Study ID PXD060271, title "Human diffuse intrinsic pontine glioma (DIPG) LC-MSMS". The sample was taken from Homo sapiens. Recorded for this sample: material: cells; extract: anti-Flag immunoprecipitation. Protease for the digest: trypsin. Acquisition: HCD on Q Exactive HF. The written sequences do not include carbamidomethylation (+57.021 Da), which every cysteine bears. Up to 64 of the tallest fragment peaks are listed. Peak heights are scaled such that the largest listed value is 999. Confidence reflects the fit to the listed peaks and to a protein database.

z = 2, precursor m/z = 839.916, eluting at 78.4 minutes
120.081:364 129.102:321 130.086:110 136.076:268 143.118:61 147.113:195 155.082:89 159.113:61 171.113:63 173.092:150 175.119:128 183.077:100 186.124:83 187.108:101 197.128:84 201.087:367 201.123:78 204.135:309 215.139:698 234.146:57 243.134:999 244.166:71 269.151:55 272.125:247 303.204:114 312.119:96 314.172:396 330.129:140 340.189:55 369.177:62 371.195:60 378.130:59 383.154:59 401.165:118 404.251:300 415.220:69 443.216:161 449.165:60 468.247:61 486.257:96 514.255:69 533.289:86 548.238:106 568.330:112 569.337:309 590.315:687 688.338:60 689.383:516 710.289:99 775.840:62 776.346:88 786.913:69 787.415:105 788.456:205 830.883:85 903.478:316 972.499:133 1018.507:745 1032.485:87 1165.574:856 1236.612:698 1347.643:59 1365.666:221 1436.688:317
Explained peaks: 120.081 -> imm. F, 129.102 -> y1-H2O, 130.086 -> y1-NH3, 147.113 -> y1, 173.092 -> internal EA-CO, 183.077 -> internal EA-H2O, 186.124 -> y2-H2O, 187.108 -> y2-NH3, 201.087 -> internal EA, 201.123 -> internal TV, 204.135 -> y2, 215.139 -> a2, 243.134 -> b2, 272.125 -> internal AEA, 303.204 -> y3, 312.119 -> internal EAE-H2O, 314.172 -> b3, 330.129 -> internal EAE, 371.195 -> internal DVVG, 378.130 -> internal FDD, 401.165 -> internal EAEA, 404.251 -> y4, 415.220 -> a4, 443.216 -> b4, 449.165 -> internal AFDD, 486.257 -> a5, 514.255 -> b5, 533.289 -> y5, 590.315 -> y6, 689.383 -> y7, 776.346 -> b7, 788.456 -> y8, 903.478 -> y9, 1018.507 -> y10, 1165.574 -> y11, 1236.612 -> y12, 1347.643 -> y13-H2O, 1365.666 -> y13, 1436.688 -> y14
Top candidate: LEAEAFDDVVGETVGK - confident
Modified residues: none | Theoretical neutral mass: 1677.8097 Da | Backbone bonds with an ion: 14 of 15 | Observed mass: 1677.817 Da | Cleavage: one end was not made by the enzyme | Stretches of unproven order: L1-E2